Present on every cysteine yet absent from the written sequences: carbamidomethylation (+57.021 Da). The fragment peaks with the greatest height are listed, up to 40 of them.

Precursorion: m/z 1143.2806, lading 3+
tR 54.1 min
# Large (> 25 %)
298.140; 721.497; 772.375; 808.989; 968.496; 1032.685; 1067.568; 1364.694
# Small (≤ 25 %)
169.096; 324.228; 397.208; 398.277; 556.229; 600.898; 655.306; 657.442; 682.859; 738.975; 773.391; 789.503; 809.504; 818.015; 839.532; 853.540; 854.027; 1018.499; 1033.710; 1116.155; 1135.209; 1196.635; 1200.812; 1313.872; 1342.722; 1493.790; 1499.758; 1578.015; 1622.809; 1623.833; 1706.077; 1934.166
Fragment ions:
- 398.28: b4
- 600.90: b12++
- 657.44: b13++
- 682.86: y12++
- 721.50: b7
- 738.98: b14++
- 772.38: y6
- 789.50: b15++
- 808.99: b16-H2O++
- 809.50: b16-NH3++
- 818.02: b16++
- 853.54: b17++
- 968.50: y8
- 1032.69: b10
- 1067.57: y9
- 1116.16: b22++
- 1196.64: y10
- 1313.87: b13
- 1364.69: y12
- 1578.02: b15
- 1622.81: y14
- 1706.08: b17
- 1934.17: b19
Call: KLGVPLLPLTPAIYTGAVEEPAEVPVPEQGWR isolated at M+1
Chance of being right: 90%
Modified residues: none; Formula: C160H252N38O45; Monoisotopic mass: 3425.8599 Da; Share of listed intensity explained: 73%; Measured neutral mass: 3426.820 Da (M+1 peak)

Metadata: The origin of the sample is Homo sapiens. Digestion of the proteins employed trypsin. The data were collected using HCD fragmentation.